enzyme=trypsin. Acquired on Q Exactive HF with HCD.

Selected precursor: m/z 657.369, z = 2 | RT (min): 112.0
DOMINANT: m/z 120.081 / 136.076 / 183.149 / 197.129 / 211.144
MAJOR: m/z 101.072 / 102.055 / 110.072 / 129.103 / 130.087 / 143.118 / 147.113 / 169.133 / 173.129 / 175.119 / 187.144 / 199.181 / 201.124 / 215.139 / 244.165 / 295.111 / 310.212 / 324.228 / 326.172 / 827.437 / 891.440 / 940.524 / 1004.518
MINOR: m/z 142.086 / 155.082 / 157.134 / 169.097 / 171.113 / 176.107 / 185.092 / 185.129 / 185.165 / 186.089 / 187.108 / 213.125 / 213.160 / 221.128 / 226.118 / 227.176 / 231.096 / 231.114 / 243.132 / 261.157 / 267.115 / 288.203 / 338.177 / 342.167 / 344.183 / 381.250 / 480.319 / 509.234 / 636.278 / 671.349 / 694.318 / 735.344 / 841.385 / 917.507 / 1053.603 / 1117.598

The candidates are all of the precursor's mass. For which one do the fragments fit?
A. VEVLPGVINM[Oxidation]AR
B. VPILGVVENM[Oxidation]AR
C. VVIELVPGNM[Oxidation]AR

B.

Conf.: 99%
Interpreted peaks:
- imm E, 102.06
- a2, 169.13
- y1, 175.12
- b2, 197.13
- b3, 310.21
- b5, 480.32
- y5, 636.28
- y6-64, 671.35
- y6, 735.34
- y8-64, 827.44
- y8, 891.44
- y9-64, 940.52
- y9, 1004.52
- y10-64, 1053.60
- y10, 1117.60